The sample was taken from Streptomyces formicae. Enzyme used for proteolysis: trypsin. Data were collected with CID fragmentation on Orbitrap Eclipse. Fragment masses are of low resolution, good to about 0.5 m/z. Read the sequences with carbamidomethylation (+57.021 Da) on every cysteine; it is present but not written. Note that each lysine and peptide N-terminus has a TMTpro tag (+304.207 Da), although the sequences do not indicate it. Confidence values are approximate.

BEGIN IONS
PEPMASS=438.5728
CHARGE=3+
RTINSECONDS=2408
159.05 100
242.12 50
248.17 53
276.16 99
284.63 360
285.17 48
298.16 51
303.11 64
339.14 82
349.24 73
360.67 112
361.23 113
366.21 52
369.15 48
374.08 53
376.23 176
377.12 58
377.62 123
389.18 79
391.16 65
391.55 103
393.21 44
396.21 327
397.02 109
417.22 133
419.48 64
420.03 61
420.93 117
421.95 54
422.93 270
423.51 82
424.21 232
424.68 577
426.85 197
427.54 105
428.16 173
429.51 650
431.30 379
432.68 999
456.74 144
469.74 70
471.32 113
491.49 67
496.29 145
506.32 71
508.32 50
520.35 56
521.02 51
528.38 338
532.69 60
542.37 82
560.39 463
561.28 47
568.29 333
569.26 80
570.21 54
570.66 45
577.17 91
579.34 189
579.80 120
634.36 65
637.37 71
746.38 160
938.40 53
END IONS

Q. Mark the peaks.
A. 159.05 is imm W | 284.63 is y4^2 | 303.11 is y2 | 376.23 is b1 | 377.12 is b1 13C | 377.62 is y5^2 | 431.30 is y3 | 432.68 is parent-18^3 | 469.74 is y7^2 | 506.32 is b6^2 | 542.37 is b3-18 | 560.39 is b3 | 568.29 is y4 | 569.26 is y4 13C | 746.38 is b4 | 938.40 is y7

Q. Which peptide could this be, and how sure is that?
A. APSWHQQR
How sure: confident

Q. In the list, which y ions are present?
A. y2, y3, y4, y5 and y7.

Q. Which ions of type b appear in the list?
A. b1, b3, b4 and b6.